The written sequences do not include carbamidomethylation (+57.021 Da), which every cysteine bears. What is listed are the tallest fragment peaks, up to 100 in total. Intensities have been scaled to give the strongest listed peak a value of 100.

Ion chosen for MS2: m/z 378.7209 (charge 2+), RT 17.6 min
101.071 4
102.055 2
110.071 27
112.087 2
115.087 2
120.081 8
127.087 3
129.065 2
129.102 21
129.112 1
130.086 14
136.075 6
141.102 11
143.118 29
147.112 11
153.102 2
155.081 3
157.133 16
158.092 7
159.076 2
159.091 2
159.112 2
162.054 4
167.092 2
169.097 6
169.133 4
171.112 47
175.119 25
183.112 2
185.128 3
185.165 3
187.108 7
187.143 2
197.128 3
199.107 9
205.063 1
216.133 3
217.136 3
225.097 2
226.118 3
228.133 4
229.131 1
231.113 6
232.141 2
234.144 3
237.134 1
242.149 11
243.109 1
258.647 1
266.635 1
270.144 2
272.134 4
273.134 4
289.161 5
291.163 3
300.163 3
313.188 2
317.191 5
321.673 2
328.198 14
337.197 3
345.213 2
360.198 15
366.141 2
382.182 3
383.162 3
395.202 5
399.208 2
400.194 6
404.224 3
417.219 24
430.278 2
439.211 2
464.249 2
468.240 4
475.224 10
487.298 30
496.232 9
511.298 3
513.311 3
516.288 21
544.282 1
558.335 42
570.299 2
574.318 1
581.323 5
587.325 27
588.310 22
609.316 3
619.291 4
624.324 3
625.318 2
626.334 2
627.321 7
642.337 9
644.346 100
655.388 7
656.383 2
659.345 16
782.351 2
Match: TPAGIAAR
Confidence in the match: 0.99
Precursor mass error: -2.3 ppm
Matched intensity: 27%
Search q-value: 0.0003
Order not shown by the fragments: none
Fragment ions: [(112.09, "immonium R-NH3"), (129.11, "immonium R"), (158.09, "y(1)-NH3"), (171.11, "a(2)"), (175.12, "y(1)"), (199.11, "b(2)"), (226.12, "int(PAG)"), (229.13, "y(2)-NH3"), (242.15, "a(3)"), (270.14, "b(3)"), (300.16, "y(3)-NH3"), (313.19, "int(AGIA)"), (317.19, "y(3)"), (328.20, "y(7)²⁺"), (430.28, "y(4)"), (487.30, "y(5)"), (558.34, "y(6)"), (655.39, "y(7)")]
Likely also present: LGAVQNR (2+, m/z 379.22): y(2) 289.16, y(3) 417.22, y(4) 516.29, y(5) 587.33, y(6) 644.35

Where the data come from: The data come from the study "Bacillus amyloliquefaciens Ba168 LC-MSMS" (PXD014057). The sample comes from Bacillus amyloliquefaciens. Shotgun proteomic profiling of the secreted proteins of the biocontrol strain Bacillus amyloliquefaciens Ba168 to identify antimicrobial proteins active against apple blue mold (Penicillium expansum). A single culture supernatant protein sample was analysed; no comparative groups. The sample: strain: Ba168 (CGMCC 6462); material: culture supernatant proteins; medium: inorganic nitrogen medium (glucose, ammonium sulfate); time: 72 h; extract: ammonium sulfate precipitate, tryptic digest. For digestion, trypsin was used. Instrument for these spectra: Q Exactive.